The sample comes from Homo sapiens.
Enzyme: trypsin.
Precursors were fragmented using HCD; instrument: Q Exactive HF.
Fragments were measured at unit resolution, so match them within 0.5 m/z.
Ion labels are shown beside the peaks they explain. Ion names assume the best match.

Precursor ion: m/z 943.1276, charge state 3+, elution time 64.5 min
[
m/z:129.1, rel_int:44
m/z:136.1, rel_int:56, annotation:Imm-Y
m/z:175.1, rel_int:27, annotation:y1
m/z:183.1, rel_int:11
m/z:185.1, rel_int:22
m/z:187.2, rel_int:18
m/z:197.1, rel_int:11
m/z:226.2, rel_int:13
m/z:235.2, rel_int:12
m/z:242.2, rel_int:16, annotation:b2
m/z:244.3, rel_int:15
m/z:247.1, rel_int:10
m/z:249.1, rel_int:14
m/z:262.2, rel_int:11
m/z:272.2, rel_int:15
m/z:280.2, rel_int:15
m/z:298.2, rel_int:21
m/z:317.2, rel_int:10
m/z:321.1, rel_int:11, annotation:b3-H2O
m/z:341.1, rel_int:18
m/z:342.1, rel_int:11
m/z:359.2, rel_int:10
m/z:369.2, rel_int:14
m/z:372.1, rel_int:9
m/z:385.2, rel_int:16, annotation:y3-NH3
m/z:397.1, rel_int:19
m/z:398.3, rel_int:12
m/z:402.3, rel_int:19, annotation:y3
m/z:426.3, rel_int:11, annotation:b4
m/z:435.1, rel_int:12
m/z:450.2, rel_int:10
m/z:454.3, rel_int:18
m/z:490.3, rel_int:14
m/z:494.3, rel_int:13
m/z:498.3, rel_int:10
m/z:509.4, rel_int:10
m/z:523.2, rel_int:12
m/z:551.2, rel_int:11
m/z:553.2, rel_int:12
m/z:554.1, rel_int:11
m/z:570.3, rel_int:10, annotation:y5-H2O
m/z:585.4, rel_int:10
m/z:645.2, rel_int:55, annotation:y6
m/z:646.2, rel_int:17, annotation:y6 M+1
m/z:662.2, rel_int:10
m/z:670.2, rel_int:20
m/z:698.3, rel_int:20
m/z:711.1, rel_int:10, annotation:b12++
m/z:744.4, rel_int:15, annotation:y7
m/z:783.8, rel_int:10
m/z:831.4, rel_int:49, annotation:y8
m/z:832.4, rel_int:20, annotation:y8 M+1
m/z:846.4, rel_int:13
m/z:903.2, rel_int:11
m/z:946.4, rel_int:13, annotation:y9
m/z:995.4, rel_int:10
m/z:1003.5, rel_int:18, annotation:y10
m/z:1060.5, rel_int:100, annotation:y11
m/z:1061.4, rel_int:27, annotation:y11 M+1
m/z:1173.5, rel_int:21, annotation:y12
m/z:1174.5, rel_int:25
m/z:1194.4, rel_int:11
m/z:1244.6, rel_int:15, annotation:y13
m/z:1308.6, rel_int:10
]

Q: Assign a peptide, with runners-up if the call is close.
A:
1) IKPSLVC(+57.02)C(+57.02)EGYIYAIGGDSVGGELNR: near certain

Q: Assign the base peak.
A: m/z 1060.5 is labelled y11, which refers to the last 11 residues (GGDSVGGELNR), charge 1+.

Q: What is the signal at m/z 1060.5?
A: The peak at m/z 1060.5 is assigned to y11, which represents the last 11 residues (GGDSVGGELNR), charge 1+.